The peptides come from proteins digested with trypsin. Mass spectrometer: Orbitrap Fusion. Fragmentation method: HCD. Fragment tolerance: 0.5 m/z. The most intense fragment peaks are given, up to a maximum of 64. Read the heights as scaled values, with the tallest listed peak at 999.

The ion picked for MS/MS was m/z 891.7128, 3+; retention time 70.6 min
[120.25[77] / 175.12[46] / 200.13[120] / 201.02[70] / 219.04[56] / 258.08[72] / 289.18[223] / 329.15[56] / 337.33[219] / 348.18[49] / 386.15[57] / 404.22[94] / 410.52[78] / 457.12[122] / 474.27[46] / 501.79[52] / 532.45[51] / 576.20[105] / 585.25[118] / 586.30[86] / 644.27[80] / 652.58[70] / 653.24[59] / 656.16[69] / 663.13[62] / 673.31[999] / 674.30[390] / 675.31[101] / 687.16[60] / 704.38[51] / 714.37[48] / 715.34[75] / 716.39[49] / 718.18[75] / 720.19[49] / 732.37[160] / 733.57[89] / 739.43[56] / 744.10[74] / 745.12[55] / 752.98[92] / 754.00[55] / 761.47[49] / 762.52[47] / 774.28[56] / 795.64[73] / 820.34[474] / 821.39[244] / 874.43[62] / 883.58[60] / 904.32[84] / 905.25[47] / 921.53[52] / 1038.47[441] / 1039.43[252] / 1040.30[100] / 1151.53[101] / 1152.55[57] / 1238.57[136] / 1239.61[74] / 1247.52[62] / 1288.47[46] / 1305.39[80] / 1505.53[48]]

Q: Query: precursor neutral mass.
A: 2672.117 Da, found by subtracting 1.00728 from the m/z and multiplying the difference by 3.

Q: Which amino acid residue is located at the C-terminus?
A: R (arginine).

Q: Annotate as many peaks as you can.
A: y1 at 175.12, b2 at 200.13, y2 at 289.18, b3 at 329.15, y6^2 at 337.33, y3-18 at 386.15, y3 at 404.22, b4 at 457.12, y5 at 576.20, b5 at 585.25, y6-17 at 656.16, y6 at 673.31, y6+i at 674.30, b6-17 at 715.34, b13^2 at 718.18, b6 at 732.37, b14-18^2 at 752.98, y7 at 820.34, y7+i at 821.39, y8-17 at 874.43, b8 at 904.32, b8+i at 905.25, y9 at 1038.47, y9+i at 1039.43, y10 at 1151.53, y10+i at 1152.55, y11 at 1238.57, y11+i at 1239.61, b11 at 1247.52, b14-17 at 1505.53

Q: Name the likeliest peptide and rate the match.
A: AQEQQFGDNNDGMSLFAFPGDDNR
How sure: confident

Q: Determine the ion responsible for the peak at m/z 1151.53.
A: Assignment for m/z 1151.53: y10, i.e. the last 10 residues (LFAFPGDDNR), charge 1+.